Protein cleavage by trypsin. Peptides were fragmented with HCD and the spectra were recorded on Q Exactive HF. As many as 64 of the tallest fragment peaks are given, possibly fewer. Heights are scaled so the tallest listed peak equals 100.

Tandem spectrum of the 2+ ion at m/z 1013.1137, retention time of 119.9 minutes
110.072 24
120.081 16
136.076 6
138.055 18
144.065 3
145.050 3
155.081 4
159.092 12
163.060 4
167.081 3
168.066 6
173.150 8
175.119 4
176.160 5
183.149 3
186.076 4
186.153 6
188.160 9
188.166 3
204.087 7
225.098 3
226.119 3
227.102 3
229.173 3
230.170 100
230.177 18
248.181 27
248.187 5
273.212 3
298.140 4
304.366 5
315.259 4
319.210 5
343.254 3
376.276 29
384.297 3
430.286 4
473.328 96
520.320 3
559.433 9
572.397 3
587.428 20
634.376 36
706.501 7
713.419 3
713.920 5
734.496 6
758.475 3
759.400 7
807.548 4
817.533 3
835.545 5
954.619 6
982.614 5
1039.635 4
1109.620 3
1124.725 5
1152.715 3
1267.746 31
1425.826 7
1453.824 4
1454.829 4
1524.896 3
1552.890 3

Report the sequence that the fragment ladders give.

The precursor is at m/z 1013.1137, its charge is 2+, and its neutral mass is 2024.213 Da.

Here is the y series, read from the C-terminus and starting from water plus a proton (19.018):
y1 376.276: +357.258 = K(+229.16)
y2 473.328: +97.052 = P
y3 572.397: +99.069 = V
y4 758.475: +186.078 = W
Whole peptide (MH+) minus the last y ion: 1266.75 = a stretch of undetermined residues

b ions read from the N-terminal end; the starting point is a proton (1.007):
b1 587.428: +586.421 = K(+229.16) with the terminal +229.16
b2 734.496: +147.068 = F
b3 835.545: +101.049 = T
b4 982.614: +147.069 = F
b5 1039.635: +57.021 = G
b6 1152.715: +113.080 = L/I
b7 1267.746: +115.031 = D
b8 1453.824: +186.078 = W
b9 1552.890: +99.066 = V
Difference between MH+ less water and the last b ion: 454.32 = possibly K(+229.16) + P (order not shown)

Match = (+229.16)-K(+229.16)FTFGLDWVPK(+229.16), mass (calc.) = 2024.207 Da. The mass differences alone cannot distinguish L from I.

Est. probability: 99%
Assignments:
120.08: imm(F)
159.09: imm(W)
230.17: cleaved tag
376.28: y1
473.33: y2
520.32: b5 2+
559.43: a1
572.40: y3
587.43: b1
634.38: b7 2+
706.50: a2
734.50: b2
758.48: y4
807.55: a3
817.53: b3-H2O
835.55: b3
954.62: a4
982.61: b4
1039.64: b5
1124.73: a6
1152.72: b6
1267.75: b7
1425.83: a8
1453.82: b8
1454.83: b8 13C
1524.90: a9
1552.89: b9